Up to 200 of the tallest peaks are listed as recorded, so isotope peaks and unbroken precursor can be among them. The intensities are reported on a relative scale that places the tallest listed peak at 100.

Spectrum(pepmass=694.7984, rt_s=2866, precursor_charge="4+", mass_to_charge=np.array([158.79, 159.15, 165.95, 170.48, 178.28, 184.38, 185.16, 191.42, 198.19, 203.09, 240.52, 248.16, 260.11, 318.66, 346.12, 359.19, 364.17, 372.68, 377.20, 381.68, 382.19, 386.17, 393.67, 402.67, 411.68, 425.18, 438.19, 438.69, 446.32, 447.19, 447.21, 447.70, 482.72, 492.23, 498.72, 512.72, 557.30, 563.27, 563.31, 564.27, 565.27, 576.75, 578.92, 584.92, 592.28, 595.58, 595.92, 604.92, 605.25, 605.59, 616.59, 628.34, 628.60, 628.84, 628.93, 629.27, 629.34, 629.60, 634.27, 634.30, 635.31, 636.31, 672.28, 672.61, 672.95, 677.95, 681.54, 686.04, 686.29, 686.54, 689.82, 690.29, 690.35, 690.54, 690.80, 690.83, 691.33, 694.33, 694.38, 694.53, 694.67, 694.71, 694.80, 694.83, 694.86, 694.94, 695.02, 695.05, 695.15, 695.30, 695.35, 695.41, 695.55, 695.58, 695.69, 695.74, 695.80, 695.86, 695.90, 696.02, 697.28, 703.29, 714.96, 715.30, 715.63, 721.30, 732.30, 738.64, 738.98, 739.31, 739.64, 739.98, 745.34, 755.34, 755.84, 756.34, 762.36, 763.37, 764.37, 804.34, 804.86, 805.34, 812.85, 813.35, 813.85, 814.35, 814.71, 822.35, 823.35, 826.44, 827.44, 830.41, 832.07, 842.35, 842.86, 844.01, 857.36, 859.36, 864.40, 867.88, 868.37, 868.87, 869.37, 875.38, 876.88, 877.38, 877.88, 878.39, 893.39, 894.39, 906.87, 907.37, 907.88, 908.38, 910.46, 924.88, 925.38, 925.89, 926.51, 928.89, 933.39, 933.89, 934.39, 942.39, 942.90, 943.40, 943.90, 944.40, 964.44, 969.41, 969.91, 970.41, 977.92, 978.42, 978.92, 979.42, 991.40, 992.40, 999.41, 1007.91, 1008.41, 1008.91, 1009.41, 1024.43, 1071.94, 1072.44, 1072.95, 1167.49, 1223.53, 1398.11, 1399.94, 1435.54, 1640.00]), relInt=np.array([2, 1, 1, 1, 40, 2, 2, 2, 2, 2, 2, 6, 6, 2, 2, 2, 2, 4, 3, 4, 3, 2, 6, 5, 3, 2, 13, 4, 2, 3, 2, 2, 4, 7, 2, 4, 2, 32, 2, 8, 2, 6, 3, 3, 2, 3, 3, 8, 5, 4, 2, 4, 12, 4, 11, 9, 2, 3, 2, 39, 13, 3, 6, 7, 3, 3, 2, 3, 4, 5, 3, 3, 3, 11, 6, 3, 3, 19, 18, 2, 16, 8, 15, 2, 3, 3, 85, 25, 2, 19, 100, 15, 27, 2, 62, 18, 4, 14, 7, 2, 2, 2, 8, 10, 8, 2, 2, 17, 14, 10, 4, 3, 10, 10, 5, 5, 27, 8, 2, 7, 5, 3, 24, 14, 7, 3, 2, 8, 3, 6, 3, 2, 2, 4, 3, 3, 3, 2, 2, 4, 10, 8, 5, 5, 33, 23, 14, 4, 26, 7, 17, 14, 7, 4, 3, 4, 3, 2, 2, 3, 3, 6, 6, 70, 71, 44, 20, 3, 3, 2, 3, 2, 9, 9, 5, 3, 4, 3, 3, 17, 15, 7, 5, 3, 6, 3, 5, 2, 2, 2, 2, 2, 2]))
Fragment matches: 248.16 y2 +TK | 377.20 y3 +E | 492.23 y4 +D | 563.27 y5 +A | 634.30 y6 +A | 762.36 y7 +Q | 381.68 y7++ | 447.21 y8++ +M | 964.44 y9 +A | 482.72 y9++ | 689.82 y12++ +REE | 755.34 y13++ +M | 812.85 y14++ +D | 876.88 y15++ +Q | 584.92 y15+++ | 977.92 y17++ +AM | 634.27 b6 | 721.30 b7 +S | 822.35 b8 +T | 411.68 b8++ | 893.39 b9 +A | 447.19 b9++ | 1024.43 b10 +M | 512.72 b10++ | 576.75 b11++ +Q | 842.35 b15++ | 906.87 b16++ +E | 604.92 b16+++ | 942.39 b17++ +A | 628.60 b17+++ | 1007.91 b18++ +M | 672.28 b18+++ | 1071.94 b19++ +Q | 714.96 b19+++ | 738.64 b20+++ +A | 359.19 y3-H2O | 745.34 y7-NH3 | 372.68 y7-H2O++ | 867.88 y15-H2O++ | 868.37 y15-NH3++ | 969.41 y17-NH3++ | 703.29 b7-H2O | 804.34 b8-H2O | 402.67 b8-H2O++ | 875.38 b9-H2O | 438.19 b9-H2O++ | 933.39 b17-H2O++ | 933.89 b17-NH3++ | 999.41 b18-NH3++ | 690.29 parent-H2O++++ | 690.54 parent-NH3++++ | 694.80 parent++++ | 203.09 internal-AM | 260.11 internal-MQ | 346.12 internal-DET | 386.17 internal-QAAD | 382.19 y7++ 13C | 438.69 b9-H2O++ 13C | 447.70 b9++ 13C | 564.27 y5 13C | 565.27 y5 13C2 | 605.25 b16+++ 13C | 605.59 b16+++ 13C2 | 628.93 b17+++ 13C | 629.27 b17+++ 13C2 | 629.60 b17+++ 13C3 | 635.31 y6 13C | 636.31 y6 13C2 | 672.61 b18+++ 13C | 672.95 b18+++ 13C2 | 690.80 parent-NH3++++ 13C | 715.30 b19+++ 13C | 715.63 b19+++ 13C2 | 738.98 b20+++ 13C | 739.31 b20+++ 13C2 | 739.64 b20+++ 13C3 | 755.84 y13++ 13C | 756.34 y13++ 13C2 | 763.37 y7 13C | 764.37 y7 13C2 | 805.34 b8-H2O 13C | 813.35 y14++ 13C | 813.85 y14++ 13C2 | 814.35 y14++ 13C3 | 823.35 b8 13C | 842.86 b15++ 13C | 868.87 y15-NH3++ 13C | 869.37 y15-NH3++ 13C2 | 877.38 y15++ 13C | 877.88 y15++ 13C2 | 878.39 y15++ 13C3 | 894.39 b9 13C | 907.37 b16++ 13C | 907.88 b16++ 13C2 | 908.38 b16++ 13C3 | 934.39 b17-NH3++ 13C | 942.90 b17++ 13C | 943.40 b17++ 13C2 | 943.90 b17++ 13C3 | 969.91 y17-NH3++ 13C | 970.41 y17-NH3++ 13C2 | 978.42 y17++ 13C | 978.92 y17++ 13C2 | 979.42 y17++ 13C3 | 1008.41 b18++ 13C | 1008.91 b18++ 13C2 | 1009.41 b18++ 13C3 | 1072.44 b19++ 13C | 1072.95 b19++ 13C2
Candidate: SDKTDSSTAMQDMREEAMQAADETK 99%
Mods: none
Formula: C107H178N32O48S3
Mass error: +0.4 ppm
Intensity explained: 61%
Backbone bonds with an ion: 17 of 24
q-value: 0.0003
Organism: Bacillus subtilis

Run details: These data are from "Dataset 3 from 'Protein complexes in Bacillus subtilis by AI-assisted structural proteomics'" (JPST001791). Sampled organism(s): Bacillus subtilis subsp. subtilis str. 168. Cells crosslinked in suspension with DSSO, lysed; soluble proteome fractionated by protein SEC into pools; tryptic digestion; crosslinked peptides enriched by SCX and separated by peptide SEC; Orbitrap Fusion Lumos or Q Exactive HF LC-MS/MS. The protease here was trypsin. Acquisition instrument: Orbitrap Fusion Lumos.